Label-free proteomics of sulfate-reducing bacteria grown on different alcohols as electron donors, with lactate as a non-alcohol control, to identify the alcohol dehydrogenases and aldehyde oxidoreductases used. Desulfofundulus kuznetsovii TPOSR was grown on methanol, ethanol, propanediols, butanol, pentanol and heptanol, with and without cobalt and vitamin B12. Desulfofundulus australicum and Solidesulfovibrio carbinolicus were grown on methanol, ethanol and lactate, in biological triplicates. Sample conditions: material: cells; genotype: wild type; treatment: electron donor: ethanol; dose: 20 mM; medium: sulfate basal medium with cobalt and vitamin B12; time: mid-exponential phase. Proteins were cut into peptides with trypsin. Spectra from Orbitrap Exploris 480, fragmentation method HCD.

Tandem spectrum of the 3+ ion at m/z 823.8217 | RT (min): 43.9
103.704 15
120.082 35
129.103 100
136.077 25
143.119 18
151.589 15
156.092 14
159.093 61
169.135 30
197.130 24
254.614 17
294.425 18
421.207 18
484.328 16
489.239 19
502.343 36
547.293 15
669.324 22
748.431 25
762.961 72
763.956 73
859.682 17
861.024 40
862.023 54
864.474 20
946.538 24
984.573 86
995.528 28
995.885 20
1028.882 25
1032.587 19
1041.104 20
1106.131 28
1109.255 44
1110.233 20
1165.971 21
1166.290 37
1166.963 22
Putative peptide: IFKLPGLAQLDKLVGQPYLDLK, 0.60
Identified fragments:
748.431: y6+
1032.587: y9+
984.573: y18++
1041.104: y19++
502.343: b4+
129.103: y1-H2O+
484.328: b4-H2O+
489.239: internal-PYLD
120.082: F immonium
136.077: Y immonium